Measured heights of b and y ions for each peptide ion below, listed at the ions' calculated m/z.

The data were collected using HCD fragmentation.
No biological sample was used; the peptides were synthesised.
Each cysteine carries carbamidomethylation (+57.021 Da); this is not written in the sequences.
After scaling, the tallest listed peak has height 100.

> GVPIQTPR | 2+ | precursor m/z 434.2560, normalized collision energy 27
157.097 4 b2
272.172 2 y2
356.211 100 y6(2+)
373.219 5 y3
501.278 37 y4
614.362 11 y5
711.415 27 y6

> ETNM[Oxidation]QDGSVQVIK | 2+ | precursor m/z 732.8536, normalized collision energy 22
147.113 94 y1
231.098 4 b2
260.197 100 y2
345.140 8 b3
359.265 56 y3
487.324 65 y4
492.176 14 b4
560.787 31 y10(2+)
586.392 22 y5
617.808 94 y11(2+)
620.234 9 b5
668.332 13 y12(2+)
673.424 14 y6
730.446 70 y7
735.261 10 b6
792.283 2 b7
845.473 63 y8
879.315 3 b8
973.531 42 y9
978.383 6 b9
1106.442 6 b10
1120.567 11 y10
1205.510 11 b11
1234.610 4 y11
1318.594 10 b12

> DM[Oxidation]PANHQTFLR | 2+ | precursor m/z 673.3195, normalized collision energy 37
175.119 38 y1
263.070 36 b2
288.203 6 y2
401.222 21 y6(2+)
435.271 12 y3
458.243 14 y7(2+)
493.762 17 y8(2+)
536.319 36 y4
542.288 60 y9(2+)
664.378 56 y5
801.437 54 y6
915.480 59 y7
986.517 35 y8
1083.569 100 y9

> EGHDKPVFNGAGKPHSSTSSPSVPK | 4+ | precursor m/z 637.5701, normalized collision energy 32
147.113 11 y1
187.071 2 b2
244.166 100 y2
324.130 5 b3
332.656 1 b6(2+)
343.234 3 y3
382.190 4 b7(2+)
439.157 6 b4
455.725 8 b8(2+)
512.746 2 b9(2+)
524.595 2 b15(3+)
527.319 6 y5
541.257 4 b10(2+)
546.613 2 y17(3+)
557.280 2 y11(2+)
567.252 6 b5
576.775 3 b11(2+)
595.636 2 y18(3+)
605.807 14 y12(2+)
614.351 2 y6
645.310 2 b19(3+)
661.009 3 y20(3+)
669.854 3 y13(2+)
674.321 6 b20(3+)
698.365 9 y14(2+)
701.383 5 y7
703.708 2 y21(3+)
733.884 6 y15(2+)
735.682 7 b22(3+)
742.050 5 y22(3+)
762.394 22 y16(2+)
763.373 18 b7
786.389 2 b15(2+)
787.736 2 y23(3+)
802.430 6 y8
819.416 19 y17(2+)
829.905 1 b16(2+)
889.463 6 y9
892.950 6 y18(2+)
910.442 4 b8
923.945 2 b18(2+)
942.484 2 y19(2+)
967.461 4 b19(2+)
976.495 9 y10
991.010 2 y20(2+)
1010.977 7 b20(2+)
1024.485 1 b9
1103.020 3 b22(2+)
1113.553 2 y11
1152.543 2 b11
1210.606 9 y12

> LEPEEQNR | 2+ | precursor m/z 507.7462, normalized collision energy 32
175.119 3 y1
243.134 15 b2
289.162 2 y2
386.683 100 y6(2+)
417.220 5 y3
546.263 18 y4
675.306 17 y5
772.358 59 y6
901.401 1 y7

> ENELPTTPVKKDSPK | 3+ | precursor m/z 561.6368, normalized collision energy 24
244.093 2 b2
373.135 4 b3
449.771 1 y8(2+)
486.219 1 b4
500.295 1 y9(2+)
550.819 3 y10(2+)
599.346 100 y11(2+)
655.888 11 y12(2+)
720.409 9 y13(2+)

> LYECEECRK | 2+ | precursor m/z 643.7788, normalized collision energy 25
277.155 50 b2
505.705 100 y7(2+)
587.237 100 y8(2+)
881.360 50 y6
1010.403 75 y7

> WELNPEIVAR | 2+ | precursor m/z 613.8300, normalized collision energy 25
175.119 4 y1
246.156 6 y2
316.129 97 b2
342.706 12 y6(2+)
345.224 9 y3
399.727 2 y7(2+)
429.213 18 b3
456.269 1 y8(2+)
458.309 6 y4
543.256 15 b4
587.351 4 y5
684.404 100 y6
798.447 41 y7
911.531 63 y8
1040.573 12 y9
1052.541 1 b9

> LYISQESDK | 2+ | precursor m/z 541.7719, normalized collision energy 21
277.155 70 b2
349.172 2 y3
390.239 11 b3
403.698 7 y7(2+)
477.271 2 b4
478.214 3 y4
485.230 5 y8(2+)
606.273 5 y5
693.305 48 y6
806.389 100 y7
969.452 10 y8

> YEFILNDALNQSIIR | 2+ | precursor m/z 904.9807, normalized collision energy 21
175.119 38 y1
288.203 45 y2
293.113 48 b2
401.287 17 y3
440.182 100 b3
488.319 44 y4
553.266 74 b4
616.378 25 y5
628.852 8 y11(2+)
666.350 40 b5
685.394 10 y12(2+)
730.421 63 y6
758.928 41 y13(2+)
780.393 13 b6
823.449 2 y14(2+)
843.505 37 y7
895.420 13 b7
914.542 33 y8
966.457 10 b8
1029.569 34 y9
1079.541 10 b9
1143.612 76 y10
1193.584 4 b10
1256.696 60 y11
1321.642 8 b11
1369.780 13 y12
1408.674 3 b12
1516.848 5 y13
1521.758 3 b13
1634.842 4 b14